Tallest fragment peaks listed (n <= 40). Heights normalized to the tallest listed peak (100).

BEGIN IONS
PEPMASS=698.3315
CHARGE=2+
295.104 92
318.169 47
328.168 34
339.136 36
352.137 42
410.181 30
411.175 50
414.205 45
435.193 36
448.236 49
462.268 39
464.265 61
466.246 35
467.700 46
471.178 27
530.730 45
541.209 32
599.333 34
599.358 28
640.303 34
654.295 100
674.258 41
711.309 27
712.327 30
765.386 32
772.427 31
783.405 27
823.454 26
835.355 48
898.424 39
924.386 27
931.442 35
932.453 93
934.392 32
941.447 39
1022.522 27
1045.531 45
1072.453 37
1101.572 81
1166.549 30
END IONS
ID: M[Oxidation]FGLMNSHAMLK 90%
Modifications: oxidation on M1
Formula: C60H98N16O16S3
Monoisotopic mass: 1394.6509 Da
Matched intensity: 18%
Bond coverage: 5 of 11
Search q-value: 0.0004
Source protein: Basement membrane-specific heparan sulfate proteoglycan core protein (Hspg2, Q05793)
Location: 2481-2492
Identified fragments: 1101.572 = y10; 467.700 = b8²⁺; 352.137 = b3; 462.268 = y4; 931.442 = y8; 599.333 = y5; 934.392 = b8

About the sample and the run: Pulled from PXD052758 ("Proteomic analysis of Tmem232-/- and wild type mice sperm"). Sample source (organism): Mus musculus. Experimental condition: material: sperm from caudal epididymis; time: 8 weeks old; multiplexed genotypes: Tmem232 knockout and wild type. Protease for the digest: trypsin. These spectra were measured on timsTOF Pro. Charge deconvolution was applied to those fragments whose charge was readable.